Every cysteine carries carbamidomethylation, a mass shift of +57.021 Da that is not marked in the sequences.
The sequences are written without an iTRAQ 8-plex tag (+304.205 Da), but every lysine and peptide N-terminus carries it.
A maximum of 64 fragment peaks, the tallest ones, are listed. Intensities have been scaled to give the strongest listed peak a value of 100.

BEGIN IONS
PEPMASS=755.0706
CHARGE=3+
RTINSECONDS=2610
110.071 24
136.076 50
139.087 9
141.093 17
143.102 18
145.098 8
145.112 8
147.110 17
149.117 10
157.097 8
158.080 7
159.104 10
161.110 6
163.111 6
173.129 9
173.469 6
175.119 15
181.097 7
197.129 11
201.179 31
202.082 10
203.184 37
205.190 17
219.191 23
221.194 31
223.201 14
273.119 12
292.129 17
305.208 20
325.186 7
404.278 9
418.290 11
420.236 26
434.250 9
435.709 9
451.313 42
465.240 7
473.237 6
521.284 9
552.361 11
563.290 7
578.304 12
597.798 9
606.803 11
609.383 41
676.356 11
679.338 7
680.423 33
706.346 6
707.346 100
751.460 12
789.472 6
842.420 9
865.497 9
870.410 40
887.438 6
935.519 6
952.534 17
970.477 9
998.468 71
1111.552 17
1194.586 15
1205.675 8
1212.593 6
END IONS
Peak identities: 451.31 -> y1; 552.36 -> y2; 609.38 -> y3; 680.42 -> y4; 751.46 -> y5; 865.50 -> y6; 952.53 -> y7; 420.24 -> b1; 521.28 -> b2; 578.30 -> b3; 707.35 -> b4; 870.41 -> b5; 998.47 -> b6; 1111.55 -> b7; 1212.59 -> b8; 1194.59 -> b8-H2O; 842.42 -> a5; 970.48 -> a6; 202.08 -> internal SN; 273.12 -> internal SNA; 292.13 -> internal YQ; 136.08 -> imm(Y); 305.21 -> tag ion
Proposed peptide: DTGEYQITVSNAAGTK (99%)
Chemical formula: C83[13C]14H159N25[15N]2O34
Calculated monoisotopic mass: 2262.1953 Da
Mass error: -2.4 ppm
Matched intensity: 55%
Cleavages seen: 15 of 15
Residues whose order the peaks leave open: none

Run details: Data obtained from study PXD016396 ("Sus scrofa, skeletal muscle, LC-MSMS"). The sample was taken from Sus scrofa domesticus. Sample details: run type: fraction series; strain: Duroc x Landrace x Large White crossbred; material: longissimus dorsi skeletal muscle; multiplexed diets: control (1.31% lysine), lysine deficiency (0.83% lysine), lysine rescue, pooled reference; fraction: 10. Enzymatic digestion was performed using trypsin. How were the spectra acquired? On Orbitrap Fusion, using HCD.